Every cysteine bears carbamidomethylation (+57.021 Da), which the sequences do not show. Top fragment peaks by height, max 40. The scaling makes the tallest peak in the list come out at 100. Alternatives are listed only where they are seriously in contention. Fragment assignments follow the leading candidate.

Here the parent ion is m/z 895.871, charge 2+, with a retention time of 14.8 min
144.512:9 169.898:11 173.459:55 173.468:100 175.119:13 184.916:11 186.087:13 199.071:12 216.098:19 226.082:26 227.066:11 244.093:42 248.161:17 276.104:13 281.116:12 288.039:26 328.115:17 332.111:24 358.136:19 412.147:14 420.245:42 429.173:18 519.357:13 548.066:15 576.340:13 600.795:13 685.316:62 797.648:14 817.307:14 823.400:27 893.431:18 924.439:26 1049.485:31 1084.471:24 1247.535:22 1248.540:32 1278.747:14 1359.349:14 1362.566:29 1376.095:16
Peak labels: 248.161 is y2 +TK; 420.245 is y4 +AT; 576.340 is y6 +GV; 823.400 is y8 +SC; 924.439 is y9 +T; 1084.471 is y10 +C; 1247.535 is y11 +Y; 1362.566 is y12 +D; 244.093 is b2 +NE; 358.136 is b3 +N; 429.173 is b4 +A; 226.082 is b2-18; 227.066 is b2-17; 412.147 is b4-17; 216.098 is a2; 1248.540 is y11 13C
Putative peptide: NENADYCTSCGVATTK 0.99
Mods: only the fixed ones
Elemental formula: C70H111N21O30S2
Intensity explained: 41%
Cleavages seen: 10 of 15
Observed mass: 1789.727 Da
Specificity: one end was not made by the enzyme
Order not shown by the fragments: N1-E2, S9-C10, G11-V12, A13-T14, T15-K16

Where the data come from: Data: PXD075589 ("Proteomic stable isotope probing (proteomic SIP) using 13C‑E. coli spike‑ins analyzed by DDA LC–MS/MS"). Conditions of this sample: organism: mouse gut microbiome with Escherichia coli spike-in; material: feces peptides spiked with E. coli peptides; treatment: 13C-labeled E. coli peptide spike-in; dose: 2 atom% 13C. Protein digestion was performed with trypsin. Run on Orbitrap Fusion, fragmented with HCD.